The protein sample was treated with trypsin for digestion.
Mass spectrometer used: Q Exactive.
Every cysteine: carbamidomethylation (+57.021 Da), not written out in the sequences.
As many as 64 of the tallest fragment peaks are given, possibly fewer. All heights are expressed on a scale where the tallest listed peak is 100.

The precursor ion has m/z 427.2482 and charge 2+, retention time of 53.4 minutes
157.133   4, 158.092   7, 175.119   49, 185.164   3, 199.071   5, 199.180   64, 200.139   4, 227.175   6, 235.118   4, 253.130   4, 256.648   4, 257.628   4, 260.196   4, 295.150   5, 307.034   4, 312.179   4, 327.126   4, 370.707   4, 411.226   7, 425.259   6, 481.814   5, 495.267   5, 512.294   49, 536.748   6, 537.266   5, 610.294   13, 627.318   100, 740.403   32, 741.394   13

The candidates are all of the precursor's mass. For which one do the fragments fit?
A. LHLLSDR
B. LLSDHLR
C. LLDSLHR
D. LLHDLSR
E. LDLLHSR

LLDSLHR (C). Matched b and y ions per candidate: 3 for A, 6 for B, 9 for C, 5 for D and 5 for E.

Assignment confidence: secure, 99%
Ions assigned:
| m/z | ion |
|---|---|
| 175.119 | y1 |
| 312.179 | y2 |
| 425.259 | y3 |
| 512.294 | y4 |
| 256.648 | y4++ |
| 627.318 | y5 |
| 740.403 | y6 |
| 370.707 | y6++ |
| 227.175 | b2 |
| 158.092 | y1-NH3 |
| 295.150 | y2-NH3 |
| 495.267 | y4-NH3 |
| 610.294 | y5-NH3 |
| 411.226 | b4-H2O |
| 199.180 | a2 |